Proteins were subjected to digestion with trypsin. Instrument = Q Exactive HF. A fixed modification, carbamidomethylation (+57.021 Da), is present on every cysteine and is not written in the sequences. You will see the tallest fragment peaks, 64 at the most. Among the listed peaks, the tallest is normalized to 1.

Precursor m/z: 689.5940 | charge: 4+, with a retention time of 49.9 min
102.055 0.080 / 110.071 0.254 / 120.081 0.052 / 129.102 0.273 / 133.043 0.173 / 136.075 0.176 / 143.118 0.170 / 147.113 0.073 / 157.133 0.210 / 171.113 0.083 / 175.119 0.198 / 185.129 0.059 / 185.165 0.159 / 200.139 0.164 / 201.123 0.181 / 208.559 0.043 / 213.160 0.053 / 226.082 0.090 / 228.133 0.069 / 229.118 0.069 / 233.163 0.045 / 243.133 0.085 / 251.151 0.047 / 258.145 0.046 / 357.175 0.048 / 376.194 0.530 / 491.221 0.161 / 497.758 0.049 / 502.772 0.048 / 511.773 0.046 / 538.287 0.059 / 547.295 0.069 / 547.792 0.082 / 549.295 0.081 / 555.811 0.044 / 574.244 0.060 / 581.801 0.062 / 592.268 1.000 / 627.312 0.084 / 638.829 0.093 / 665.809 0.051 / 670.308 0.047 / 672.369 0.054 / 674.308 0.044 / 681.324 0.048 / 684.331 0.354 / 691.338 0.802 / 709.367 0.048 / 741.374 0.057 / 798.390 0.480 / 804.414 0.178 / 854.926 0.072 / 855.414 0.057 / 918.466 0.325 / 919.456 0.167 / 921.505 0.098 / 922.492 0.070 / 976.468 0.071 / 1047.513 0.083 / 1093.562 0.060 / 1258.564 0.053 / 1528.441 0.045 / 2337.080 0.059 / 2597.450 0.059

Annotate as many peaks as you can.
y1 +R (175.12); y3 +SN (376.19); y4 +D (491.22); y5 +T (592.27); y6 +V (691.34); y7 +L (804.41); y8 +N (918.47); y9 +E (1047.51); b2 +VA (171.11); b9 (921.51); b10++ +T (511.77); b11 +A (1093.56); b11++ (547.30); b12++ +C (627.31); b13++ +N (684.33); b15++ +LD (798.39); b16++ +L (854.93); b17++ +E (919.46); b18++ +N (976.47); y6-NH3 (674.31); b5-H2O (549.30); b10-H2O++ (502.77); b11-H2O++ (538.29); a2 (143.12); LV-CO internal (185.17); NL-CO internal (200.14); VT internal (201.12); LV internal (213.16); NL internal (228.13); LD internal (229.12); LE internal (243.13); SAV internal (258.15); LEN internal (357.18); imm(E) (102.06); imm(H) (110.07); imm(C(cam)) (133.04); b11++ iso1 (547.79)

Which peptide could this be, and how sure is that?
{"VAMKHPSAVTACNLDLENLVTDSNR": "99%"}

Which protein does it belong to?
Coatomer subunit gamma-1 (COPG1, Q9Y678), residues 314 to 338.

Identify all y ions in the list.
y1, y3, y4, y5, y6, y7, y8 and y9.

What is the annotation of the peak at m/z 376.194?
m/z 376.194, ion y3, the last 3 residues (SNR), charge 1+.